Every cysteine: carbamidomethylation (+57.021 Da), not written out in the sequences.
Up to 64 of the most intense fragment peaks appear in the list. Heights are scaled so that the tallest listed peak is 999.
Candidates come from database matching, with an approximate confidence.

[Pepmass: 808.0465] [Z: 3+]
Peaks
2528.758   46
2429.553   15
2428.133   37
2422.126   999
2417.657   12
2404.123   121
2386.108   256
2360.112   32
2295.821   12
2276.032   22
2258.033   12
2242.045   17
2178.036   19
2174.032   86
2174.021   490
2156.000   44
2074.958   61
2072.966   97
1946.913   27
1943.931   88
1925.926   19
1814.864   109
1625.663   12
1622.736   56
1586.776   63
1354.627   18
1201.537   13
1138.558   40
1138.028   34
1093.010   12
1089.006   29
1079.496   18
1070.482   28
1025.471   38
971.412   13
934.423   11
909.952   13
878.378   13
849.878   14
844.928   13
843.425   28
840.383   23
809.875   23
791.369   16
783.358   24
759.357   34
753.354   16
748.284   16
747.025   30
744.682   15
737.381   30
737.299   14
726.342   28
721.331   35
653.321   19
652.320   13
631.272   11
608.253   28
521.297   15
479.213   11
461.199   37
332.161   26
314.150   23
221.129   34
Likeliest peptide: FTTEEEVDYTAEK(hib)CIHHVK (0.30); something unlisted (0.70)
Measured neutral mass: 2421.118 Da
Interpreted peaks: 1586.776 (y12) | 843.425 (y13²⁺ +V) | 1814.864 (y14 +E) | 1943.931 (y15 +E) | 2072.966 (y16 +E) | 2174.021 (y17 +T) | 1138.028 (y18²⁺ +T) | 479.213 (b4) | 608.253 (b5 +E) | 737.299 (b6 +E) | 2276.032 (b18) | 1925.926 (y15-H2O) | 2156.000 (y17-H2O) | 332.161 (b3-H2O) | 461.199 (b4-H2O) | 2258.033 (b18-H2O) | 221.129 (a2) | 2422.126 (prec)

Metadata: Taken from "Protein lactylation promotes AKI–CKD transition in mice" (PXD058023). The biological material was derived from Mus musculus. Recorded for this sample: material: kidney. Proteins were proteolysed with trypsin. MS/MS acquired on timsTOF Pro. Multiply charged fragments may be listed at their singly charged m/z, since the data were charge-deconvoluted.